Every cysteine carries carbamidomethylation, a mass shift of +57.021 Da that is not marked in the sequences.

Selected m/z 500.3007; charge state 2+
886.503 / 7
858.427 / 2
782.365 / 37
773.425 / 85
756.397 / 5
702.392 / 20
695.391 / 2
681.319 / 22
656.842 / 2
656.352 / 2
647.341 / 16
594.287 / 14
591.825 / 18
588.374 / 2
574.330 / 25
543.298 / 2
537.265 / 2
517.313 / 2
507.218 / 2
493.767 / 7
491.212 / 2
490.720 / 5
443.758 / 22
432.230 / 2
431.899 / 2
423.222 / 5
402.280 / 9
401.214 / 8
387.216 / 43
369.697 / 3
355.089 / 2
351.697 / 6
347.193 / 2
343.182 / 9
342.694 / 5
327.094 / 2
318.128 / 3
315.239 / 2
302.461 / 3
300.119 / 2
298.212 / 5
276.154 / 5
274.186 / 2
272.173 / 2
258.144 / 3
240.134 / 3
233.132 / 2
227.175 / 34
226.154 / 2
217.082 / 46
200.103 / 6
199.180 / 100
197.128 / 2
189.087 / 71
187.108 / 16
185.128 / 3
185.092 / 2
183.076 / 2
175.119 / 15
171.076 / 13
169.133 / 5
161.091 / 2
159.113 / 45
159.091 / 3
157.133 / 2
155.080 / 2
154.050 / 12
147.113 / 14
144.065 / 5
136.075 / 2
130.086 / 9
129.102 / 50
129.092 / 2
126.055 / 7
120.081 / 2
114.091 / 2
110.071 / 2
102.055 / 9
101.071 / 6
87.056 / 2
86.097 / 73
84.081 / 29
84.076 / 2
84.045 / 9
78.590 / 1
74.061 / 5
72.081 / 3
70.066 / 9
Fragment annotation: 175.119 [y1+]; 274.186 [y2+]; 402.280 [y3+]; 517.313 [y4+]; 574.330 [y5+]; 702.392 [y6+]; 351.697 [y6++]; 773.425 [y7+]; 387.216 [y7++]; 886.503 [y8+]; 443.758 [y8++]; 227.175 [b2+]; 298.212 [b3+]; 342.694 [y6-H2O++]; 343.182 [y6-NH3++]; 756.397 [y7-NH3+]; 199.180 [a2+]; 157.133 [internal IA-CO]; 185.128 [internal IA]; 200.103 [internal AQ]; 72.081 [imm(V)]; 84.045 [imm(Q-NH3)]; 84.081 [imm(K-NH3)]; 86.097 [imm(L/I)]; 101.071 [imm(Q)]
Proposed sequence: IIAQGDKVR 99%
Theoretical neutral mass: 998.5873 Da | Matched intensity: 49% | Bond coverage: 8 of 8 | Measured neutral mass: 998.587 Da | Order not shown by the fragments: none
Likely co-fragmented peptide: SETSGNFEK (2+, m/z 499.72): 147.113 [y1+]; 217.082 [b2+]; 276.154 [y2+]; 318.128 [b3+]; 423.222 [y3+]; 537.265 [y4+]; 594.287 [y5+]; 681.319 [y6+]; 782.365 [y7+]

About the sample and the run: In terms of species, the sample is from Nasonia vitripennis. Digest: trypsin. Measurements were performed with Q Exactive HF as the instrument.